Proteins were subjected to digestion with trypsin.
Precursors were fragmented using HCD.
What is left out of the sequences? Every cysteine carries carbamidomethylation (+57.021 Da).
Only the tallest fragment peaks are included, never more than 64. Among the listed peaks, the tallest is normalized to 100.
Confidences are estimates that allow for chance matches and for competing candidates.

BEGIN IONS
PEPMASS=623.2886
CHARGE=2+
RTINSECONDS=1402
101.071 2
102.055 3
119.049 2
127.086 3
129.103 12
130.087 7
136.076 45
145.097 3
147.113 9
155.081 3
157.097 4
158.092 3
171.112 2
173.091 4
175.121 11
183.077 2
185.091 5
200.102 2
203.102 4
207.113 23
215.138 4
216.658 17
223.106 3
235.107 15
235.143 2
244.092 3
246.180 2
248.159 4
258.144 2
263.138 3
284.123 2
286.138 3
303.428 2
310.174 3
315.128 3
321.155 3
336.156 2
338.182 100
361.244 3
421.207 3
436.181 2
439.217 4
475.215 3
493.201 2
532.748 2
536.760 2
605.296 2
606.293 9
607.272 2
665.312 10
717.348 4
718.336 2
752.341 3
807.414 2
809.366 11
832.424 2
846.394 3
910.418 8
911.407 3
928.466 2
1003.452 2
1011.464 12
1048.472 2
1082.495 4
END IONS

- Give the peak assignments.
  y1 +K (147.113), y3 +YE (439.217), y5 +PE (665.312), y6 +S (752.341), y7 +G (809.366), y8 +T (910.418), y9 +T (1011.464), y10 +A (1082.495), b2 +YA (235.107), b3 +T (336.156), y1-H2O (129.103), y1-NH3 (130.087), y2-H2O (258.144), y3-H2O (421.207), y10-H2O²⁺ (532.748), a2 (207.113), Imm-E (102.055), Imm-Y (136.076)

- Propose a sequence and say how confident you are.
  #1 YATTGSPEYEK	almost certain

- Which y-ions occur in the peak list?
  y1, y3, y5, y6, y7, y8, y9 and y10.

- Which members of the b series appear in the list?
  b2 and b3.

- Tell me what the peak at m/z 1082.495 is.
  m/z 1082.495 represents y10, namely the last 10 residues (ATTGSPEYEK), charge 1+.